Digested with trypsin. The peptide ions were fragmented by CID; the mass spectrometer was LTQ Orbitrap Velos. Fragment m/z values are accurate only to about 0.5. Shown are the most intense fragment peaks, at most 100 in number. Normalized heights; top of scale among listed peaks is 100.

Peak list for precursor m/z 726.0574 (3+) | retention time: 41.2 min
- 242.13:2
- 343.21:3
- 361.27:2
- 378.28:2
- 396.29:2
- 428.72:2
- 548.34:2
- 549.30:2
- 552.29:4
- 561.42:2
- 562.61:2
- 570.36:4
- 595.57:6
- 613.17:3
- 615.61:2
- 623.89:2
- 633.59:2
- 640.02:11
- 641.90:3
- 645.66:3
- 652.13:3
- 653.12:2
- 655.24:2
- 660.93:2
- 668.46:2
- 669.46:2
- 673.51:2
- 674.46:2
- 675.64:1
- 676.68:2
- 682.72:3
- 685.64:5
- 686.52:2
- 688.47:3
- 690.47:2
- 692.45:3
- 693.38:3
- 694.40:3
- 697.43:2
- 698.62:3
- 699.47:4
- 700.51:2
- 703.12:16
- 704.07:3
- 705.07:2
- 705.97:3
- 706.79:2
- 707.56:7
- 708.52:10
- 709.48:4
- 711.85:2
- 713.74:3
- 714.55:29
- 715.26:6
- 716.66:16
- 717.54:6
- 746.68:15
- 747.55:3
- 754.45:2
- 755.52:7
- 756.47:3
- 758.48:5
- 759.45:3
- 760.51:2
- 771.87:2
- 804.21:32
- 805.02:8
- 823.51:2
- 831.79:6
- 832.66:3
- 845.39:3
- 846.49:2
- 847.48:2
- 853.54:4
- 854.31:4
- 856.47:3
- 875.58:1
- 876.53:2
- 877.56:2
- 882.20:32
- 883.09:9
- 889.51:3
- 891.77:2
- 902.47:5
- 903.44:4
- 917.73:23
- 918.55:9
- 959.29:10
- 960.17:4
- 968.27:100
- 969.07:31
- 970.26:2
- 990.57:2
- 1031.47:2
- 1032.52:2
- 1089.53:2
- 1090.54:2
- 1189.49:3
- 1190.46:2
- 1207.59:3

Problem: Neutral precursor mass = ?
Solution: 2175.150 Da. Working: subtract the proton mass 1.00728 from the m/z, then multiply by 3.

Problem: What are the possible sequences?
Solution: IQTAGVDSPPLQITPEEPKR (0.99)

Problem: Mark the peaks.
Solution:
242.13 → b2
343.21 → b3
396.29 → b4-H2O
570.36 → b6
640.02 → y18-H2O^3
703.12 → y12^2
746.68 → y13^2
804.21 → y14^2
853.54 → y15^2
856.47 → y7
882.20 → y16^2
917.73 → y17^2
959.29 → y18-H2O^2
968.27 → y18^2
1207.59 → b12

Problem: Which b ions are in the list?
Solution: b2, b3, b6 and b12.

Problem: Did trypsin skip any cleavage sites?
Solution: Uncut after K19; total 1.